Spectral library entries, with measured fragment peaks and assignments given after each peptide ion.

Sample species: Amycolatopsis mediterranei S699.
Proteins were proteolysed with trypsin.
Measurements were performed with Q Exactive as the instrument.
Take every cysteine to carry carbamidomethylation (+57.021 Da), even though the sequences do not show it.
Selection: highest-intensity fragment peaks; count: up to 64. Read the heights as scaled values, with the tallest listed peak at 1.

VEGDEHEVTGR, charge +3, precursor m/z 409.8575
{86.097, 1.00}
{88.040, 0.15} <imm(D)>
{101.071, 0.36}
{102.055, 0.33} <imm(E)>
{110.071, 0.40} <imm(H)>
{129.066, 0.17}
{129.102, 0.41}
{130.086, 0.09}
{145.097, 0.17}
{147.112, 0.19}
{154.086, 0.10}
{166.113, 0.18}
{172.096, 0.14}
{173.091, 0.12}
{173.128, 0.10}
{175.119, 0.30} <y1+>
{183.112, 0.10}
{201.123, 0.60} <a2+>
{229.117, 0.21} <b2+>
{230.077, 0.21}
{232.140, 0.11} <y2+>
{246.181, 0.17}
{257.161, 0.09}
{258.143, 0.14} <a3+>
{266.148, 0.13}
{267.109, 0.18} <internal EH>
{284.086, 0.09}
{288.190, 0.09}
{300.658, 0.10}
{301.113, 0.14}
{331.220, 0.14}
{333.187, 0.34} <y3+>
{337.148, 0.12}
{346.208, 0.16}
{349.681, 0.55} <y6++>
{405.197, 0.22} <y7-H2O++>
{414.201, 0.19} <y7++>
{432.255, 0.46} <y4+>
{443.221, 0.09}
{451.228, 0.19}
{460.249, 0.25}
{471.716, 0.10} <y8++>
{491.221, 0.09} <y9-H2O++>
{494.271, 0.14}
{500.227, 0.71} <y9++>
{505.243, 0.14}
{522.266, 0.93}
{531.289, 0.20}
{546.736, 0.11}
{550.189, 0.11}
{555.743, 0.60} <y10-H2O++>
{558.249, 0.14}
{561.298, 0.78} <y5+>
{564.747, 0.34} <y10++>
{568.197, 0.14}
{575.277, 0.45}
{618.319, 0.22}
{629.338, 0.11}
{679.229, 0.11}
{689.342, 0.14}
{690.349, 0.24}
{698.357, 0.29} <y6+>
{705.352, 0.15}
{856.448, 0.11}
How sure: confident

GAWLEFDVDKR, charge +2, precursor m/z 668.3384
{101.071, 0.09} <a2+>
{102.055, 0.04} <imm(E)>
{110.071, 0.04}
{120.081, 0.12} <imm(F)>
{129.066, 0.03} <b2+>
{129.102, 0.04}
{136.076, 0.12}
{143.117, 0.03}
{150.220, 0.03}
{157.134, 0.14}
{159.091, 1.00} <imm(W)>
{175.119, 0.21} <y1+>
{181.096, 0.03}
{183.113, 0.04}
{185.128, 0.19}
{185.166, 0.04}
{187.086, 0.14}
{201.123, 0.11}
{210.026, 0.05}
{215.138, 0.04}
{218.149, 0.04}
{242.150, 0.06}
{272.175, 0.14}
{303.214, 0.50} <y2+>
{303.693, 0.05}
{314.170, 0.16}
{315.144, 0.54} <b3+>
{337.153, 0.03}
{428.228, 0.05} <b4+>
{511.269, 0.03} <y8++>
{517.307, 0.16} <y4+>
{595.800, 0.04} <y9-NH3++>
{604.313, 0.11} <y9++>
{632.334, 0.16} <y5+>
{633.362, 0.12}
{761.428, 0.27}
{779.401, 0.42} <y6+>
{857.491, 0.04}
{884.481, 0.03}
{890.429, 0.12} <y7-H2O+>
{908.448, 0.73} <y7+>
{924.495, 0.32}
{1021.526, 0.43} <y8+>
{1023.558, 0.11}
How sure: confident

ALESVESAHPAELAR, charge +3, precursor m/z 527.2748
{110.071, 0.32} <imm(H)>
{129.102, 0.13}
{130.086, 0.07}
{141.102, 0.05} <internal PA-CO>
{147.113, 0.16}
{157.133, 1.00} <a2+>
{159.113, 0.12} <internal SV-CO>
{169.097, 0.06} <internal PA>
{171.076, 0.06}
{175.119, 0.16} <y1+>
{183.148, 0.04}
{185.128, 0.39} <b2+>
{187.107, 0.07} <internal SV>
{199.071, 0.10} <internal ES-H2O>
{201.123, 0.13} <internal VE-CO>
{215.139, 0.06} <internal LE-CO>
{217.081, 0.07} <internal ES>
{229.118, 0.06} <internal VE>
{240.134, 0.05}
{243.133, 0.05} <internal LE>
{260.196, 0.10}
{296.134, 0.04} <internal SAH>
{298.140, 0.12} <internal PAE>
{316.151, 0.06} <internal ESV>
{359.238, 0.07} <y3+>
{397.225, 0.08}
{397.719, 0.08}
{425.177, 0.04} <internal ESAH>
{470.774, 0.10}
{476.255, 0.06} <y9++>
{476.754, 0.09}
{488.267, 0.04}
{531.769, 0.06} <y10-H2O++>
{532.272, 0.10}
{540.773, 0.11} <y10++>
{541.275, 0.14} <y10++ isotope>
{559.318, 0.05} <y5+>
{582.336, 0.04}
{587.330, 0.04}
{590.308, 0.05} <y11++>
{590.809, 0.09}
{633.826, 0.12} <y12++>
{634.326, 0.19}
{656.372, 0.93} <y6+>
{681.409, 0.14}
{682.422, 0.07}
{689.339, 0.04} <y13-H2O++>
{689.843, 0.15}
{698.342, 0.07} <y13++>
{698.848, 0.19}
{701.415, 0.05}
{766.496, 0.05}
{772.448, 0.07}
{793.431, 0.19} <y7+>
{794.467, 0.24}
{795.490, 0.12}
{826.376, 0.04}
{843.489, 0.10}
{864.466, 0.08} <y8+>
{879.573, 0.05}
{907.579, 0.09}
{951.500, 0.14} <y9+>
{1080.539, 0.10} <y10+>
{1081.541, 0.12} <y10+ isotope>
How sure: confident